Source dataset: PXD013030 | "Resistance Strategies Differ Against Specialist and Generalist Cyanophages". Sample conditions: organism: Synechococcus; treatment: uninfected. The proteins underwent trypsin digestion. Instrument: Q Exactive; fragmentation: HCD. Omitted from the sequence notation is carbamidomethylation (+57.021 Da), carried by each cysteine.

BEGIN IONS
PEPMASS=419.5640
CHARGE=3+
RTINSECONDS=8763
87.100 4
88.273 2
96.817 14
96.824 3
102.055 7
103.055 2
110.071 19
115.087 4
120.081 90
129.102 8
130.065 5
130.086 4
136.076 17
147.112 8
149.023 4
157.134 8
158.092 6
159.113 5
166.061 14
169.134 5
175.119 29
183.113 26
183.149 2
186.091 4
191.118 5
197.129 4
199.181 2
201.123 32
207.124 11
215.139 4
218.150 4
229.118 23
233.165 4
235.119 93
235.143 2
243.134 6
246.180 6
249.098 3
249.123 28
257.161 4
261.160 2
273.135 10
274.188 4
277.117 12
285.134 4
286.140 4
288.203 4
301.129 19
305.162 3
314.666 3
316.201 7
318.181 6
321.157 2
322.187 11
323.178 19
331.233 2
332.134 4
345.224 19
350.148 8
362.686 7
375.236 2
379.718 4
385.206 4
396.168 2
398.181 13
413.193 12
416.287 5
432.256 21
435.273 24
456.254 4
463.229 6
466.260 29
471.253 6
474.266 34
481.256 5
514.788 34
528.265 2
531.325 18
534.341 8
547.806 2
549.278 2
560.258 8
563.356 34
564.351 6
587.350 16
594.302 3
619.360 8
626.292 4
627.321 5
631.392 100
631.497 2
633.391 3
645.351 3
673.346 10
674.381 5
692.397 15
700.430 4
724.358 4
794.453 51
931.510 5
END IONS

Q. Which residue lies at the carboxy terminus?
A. Arginine (R)

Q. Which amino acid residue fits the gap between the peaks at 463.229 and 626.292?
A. The gap amounts to 163.063; the matching residue is tyrosine (Y) at residue mass 163.063.

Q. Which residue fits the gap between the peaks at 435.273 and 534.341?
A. Gap 99.068: valine (V), residue mass 99.068.

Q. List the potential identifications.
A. LDPHYPVLFR
ID confidence: very strong, 99%
Close rivals: none in contention

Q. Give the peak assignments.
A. 110.07 Imm-H, 120.08 Imm-F, 136.08 Imm-Y, 158.09 y(1)-NH3, 169.13 internal PV-CO, 175.12 y(1), 197.13 internal PV, 201.12 a(2), 207.12 internal PH-CO, 229.12 b(2), 233.17 internal LF-CO, 235.12 internal PH, 261.16 internal LF, 273.14 internal HY-CO, 301.13 internal HY, 305.16 y(2)-NH3, 316.20 y(5)++, 322.19 y(2), 350.15 internal DPH, 398.18 internal PHY, 435.27 y(3), 463.23 b(4), 466.26 y(7)++, 514.79 y(8)++, 534.34 y(4), 594.30 internal PHYPV, 626.29 b(5), 631.39 y(5), 794.45 y(6), 931.51 y(7)

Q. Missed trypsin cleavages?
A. Zero missed sites.